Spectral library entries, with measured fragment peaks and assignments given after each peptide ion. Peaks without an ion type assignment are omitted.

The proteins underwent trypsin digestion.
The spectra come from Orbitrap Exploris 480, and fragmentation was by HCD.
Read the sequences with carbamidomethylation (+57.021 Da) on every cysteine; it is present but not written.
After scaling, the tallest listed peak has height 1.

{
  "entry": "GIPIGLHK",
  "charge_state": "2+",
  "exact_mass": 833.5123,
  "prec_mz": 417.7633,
  "peak_list": [[110.0717, 0.095, "immonium H"], [129.1022, 0.474, "y1-H2O"], [130.0867, 0.133, "y1-NH3"], [143.1178, 0.795, "a2"], [147.1128, 0.313, "y1"], [171.1130, 0.214, "b2"], [284.1704, 0.065, "y2"], [308.1699, 0.050, "internal GLH"], [332.7106, 1.000, "y6^2"], [454.2769, 0.278, "y4"], [518.3081, 0.083, "internal PIGLH"], [567.3582, 0.146, "y5"], [664.4138, 0.588, "y6"]]
}
Match probability: 0.98

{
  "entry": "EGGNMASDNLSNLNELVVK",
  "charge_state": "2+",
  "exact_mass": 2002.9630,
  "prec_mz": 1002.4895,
  "peak_list": [[129.1021, 0.173, "y1-H2O"], [130.0863, 0.110, "y1-NH3"], [147.1128, 0.305, "y1"], [172.0715, 0.093, "internal GN"], [244.0912, 0.083, "b3"], [246.1811, 0.540, "y2"], [340.1251, 0.475, "b4-H2O"], [341.1092, 0.126, "b4-NH3"], [345.2489, 0.322, "y3"], [358.1353, 0.215, "b4"], [458.3343, 0.223, "y4"], [471.1652, 0.729, "b5-H2O"], [489.1764, 0.249, "b5"], [542.2028, 0.255, "b6-H2O"], [543.1904, 0.262, "b6-NH3"], [560.2125, 0.197, "b6"], [587.3763, 0.131, "y5"], [701.4203, 0.316, "y6"], [814.5089, 0.160, "y7"], [859.2818, 0.075, "b9-NH3"], [928.5457, 0.298, "y8"], [971.3867, 0.157, "b10-H2O"], [972.3760, 0.159, "b10-NH3"], [989.3982, 0.131, "b10"], [1015.5778, 0.951, "y9"], [1128.6631, 0.305, "y10"], [1242.7063, 0.305, "y11"], [1357.7280, 0.355, "y12"], [1444.7676, 1.000, "y13"], [1498.7772, 0.094, "y14-NH3"], [1515.8027, 0.628, "y14"]]
}
Match probability: 0.99

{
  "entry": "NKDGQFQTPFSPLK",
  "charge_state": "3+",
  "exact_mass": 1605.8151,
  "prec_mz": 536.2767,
  "peak_list": [[101.0708, 0.223, "immonium Q"], [120.0807, 0.801, "immonium F"], [129.1021, 0.841, "y1-H2O"], [130.0862, 0.415, "y1-NH3"], [147.1127, 1.000, "y1"], [226.1190, 0.101, "b2-NH3"], [260.1969, 0.247, "y2"], [344.7049, 0.191, "y6^2"], [357.2497, 0.247, "y3"], [444.2831, 0.176, "y4"], [543.2518, 0.210, "b5"], [688.4039, 0.623, "y6"], [690.3272, 0.101, "b6"], [789.4507, 0.248, "y7"]]
}
Match probability: 0.99

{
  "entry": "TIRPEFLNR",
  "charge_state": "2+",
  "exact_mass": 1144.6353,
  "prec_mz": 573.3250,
  "peak_list": [[102.0551, 0.080, "immonium E"], [112.0870, 0.102, "immonium R-NH3"], [120.0808, 0.170, "immonium F"], [158.0920, 0.093, "y1-NH3"], [175.1190, 0.389, "y1"], [187.1439, 1.000, "a2"], [215.1389, 0.464, "b2"], [272.1330, 0.071, "y2-NH3"], [371.2403, 0.219, "b3"], [457.7450, 0.075, "y7-NH3^2"], [466.2595, 0.098, "y7^2"], [549.3170, 0.102, "y4"], [564.8148, 0.319, "prec-NH3^2"], [597.3363, 0.125, "b5"], [744.4022, 0.135, "b6"], [758.3865, 0.062, "y6-NH3"], [775.4099, 0.637, "y6"], [857.4894, 0.145, "b7"], [914.4866, 0.225, "y7-NH3"], [971.5296, 0.192, "b8"]]
}
Match probability: 0.99